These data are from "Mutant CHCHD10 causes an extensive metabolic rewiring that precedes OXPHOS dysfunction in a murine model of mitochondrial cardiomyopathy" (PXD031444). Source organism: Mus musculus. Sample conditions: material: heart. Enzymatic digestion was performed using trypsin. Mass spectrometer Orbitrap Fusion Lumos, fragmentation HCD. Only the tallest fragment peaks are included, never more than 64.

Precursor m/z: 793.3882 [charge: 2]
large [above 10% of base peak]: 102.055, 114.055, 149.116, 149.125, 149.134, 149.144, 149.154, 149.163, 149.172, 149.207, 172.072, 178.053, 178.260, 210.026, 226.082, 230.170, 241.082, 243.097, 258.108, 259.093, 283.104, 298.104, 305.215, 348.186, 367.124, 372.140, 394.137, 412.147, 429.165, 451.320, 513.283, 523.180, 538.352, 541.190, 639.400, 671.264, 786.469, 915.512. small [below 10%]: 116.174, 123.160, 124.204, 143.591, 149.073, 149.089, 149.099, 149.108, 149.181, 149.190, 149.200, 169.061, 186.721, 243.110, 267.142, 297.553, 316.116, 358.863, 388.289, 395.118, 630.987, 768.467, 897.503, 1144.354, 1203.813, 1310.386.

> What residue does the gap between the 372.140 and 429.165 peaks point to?
The observed gap, 57.025, agrees with the residue mass of glycine (G), 57.021.

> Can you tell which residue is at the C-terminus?
K (lysine).

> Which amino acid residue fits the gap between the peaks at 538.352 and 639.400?
The residue mass of threonine (T) is 101.048, which matches the gap of 101.048.

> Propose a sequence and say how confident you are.
[Acetyl]-AEEGNQEFTSK[TMTpro] [high]

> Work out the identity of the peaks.
mz,ion
102.055,immonium E
114.055,b1
243.097,b2
298.104,EEG-18 internal
305.215,whole tag
316.116,EEG internal
372.140,b3
429.165,b4
451.320,y1
513.283,y6-18^2+
538.352,y2
639.400,y3
671.264,b6
786.469,y4
897.503,y5-18
915.512,y5

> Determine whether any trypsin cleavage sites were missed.
No missed cleavages.

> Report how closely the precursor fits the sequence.
From the calculated m/z, 793.3869, an error of +1.7 ppm follows.

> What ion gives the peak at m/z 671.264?
You are looking at b6 at m/z 671.264, which corresponds to the first 6 residues (AEEGNQ), charge 1+.

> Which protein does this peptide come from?
Swi5-dependent recombination DNA repair protein 1 homolog (Sfr1, Q8BP27), residues 2 to 12.